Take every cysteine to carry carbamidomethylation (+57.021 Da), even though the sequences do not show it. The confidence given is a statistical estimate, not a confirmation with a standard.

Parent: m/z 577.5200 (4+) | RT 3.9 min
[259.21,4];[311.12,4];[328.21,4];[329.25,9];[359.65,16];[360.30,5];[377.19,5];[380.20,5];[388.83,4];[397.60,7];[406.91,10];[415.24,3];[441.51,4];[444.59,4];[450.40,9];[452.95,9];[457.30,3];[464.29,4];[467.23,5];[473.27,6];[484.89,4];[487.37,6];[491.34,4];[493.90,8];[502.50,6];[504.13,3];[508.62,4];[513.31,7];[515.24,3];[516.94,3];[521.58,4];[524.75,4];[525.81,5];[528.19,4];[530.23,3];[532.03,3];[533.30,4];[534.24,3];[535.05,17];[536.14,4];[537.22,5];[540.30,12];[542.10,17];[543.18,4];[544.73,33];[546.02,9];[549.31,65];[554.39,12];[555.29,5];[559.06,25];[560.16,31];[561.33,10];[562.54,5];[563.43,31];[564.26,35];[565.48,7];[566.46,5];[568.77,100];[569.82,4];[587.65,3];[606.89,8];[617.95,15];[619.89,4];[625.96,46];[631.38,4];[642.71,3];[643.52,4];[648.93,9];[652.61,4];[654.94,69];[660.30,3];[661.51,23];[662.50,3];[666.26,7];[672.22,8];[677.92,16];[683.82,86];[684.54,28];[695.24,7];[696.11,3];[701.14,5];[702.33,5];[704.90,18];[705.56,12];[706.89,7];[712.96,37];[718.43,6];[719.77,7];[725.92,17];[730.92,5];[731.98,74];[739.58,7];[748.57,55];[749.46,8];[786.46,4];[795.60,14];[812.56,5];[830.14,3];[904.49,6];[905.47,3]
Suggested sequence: GGGSSSGGHKSSSSGSVGESSSKGPR
Match confidence: 0.99
Modifications: none | Molecular formula: C88H147N33O40 | Monoisotopic mass: 2306.0483 Da | Intensity explained: 43% | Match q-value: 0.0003 | Source protein: Keratin, type I cytoskeletal 10 (KRT10, P13645) | Position in protein: 558-583 | Taxon: Homo sapiens | Precursor neutral mass: 2306.051 Da | Stretches of unproven order: G8-H9, S13-G15, S16-V17, G18-S21, S22-K23, G24-R26
Fragment annotation: 329.25 [y3]; 544.73 [y5]; 452.95 [y9^2+]; 546.02 [y11^2+]; 661.51 [y14^2+]; 704.90 [y15^2+]; 748.57 [y16^2+]; 606.89 [y19^3+]; 625.96 [y20^3+]; 654.94 [y21^3+]; 683.82 [y22^3+]; 712.96 [y23^3+]; 731.98 [y24^3+]; 259.21 [b4]; 684.54 [b9]; 450.40 [b11^2+]; 406.91 [b10^2+ or b15^3+]; 617.95 [y13^2+ or b22^3+]; 795.60 [b19^2+ or b10-17]

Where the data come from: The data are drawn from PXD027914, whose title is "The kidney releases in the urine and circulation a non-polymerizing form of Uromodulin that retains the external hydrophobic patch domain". This one is from Homo sapiens. Conditions of this sample: method: Orbitrap Fusion Lumos, chymotrypsin digest, CID. Protease: chymotrypsin. Fragmentation: CID. Fragment m/z values are accurate only to about 0.5.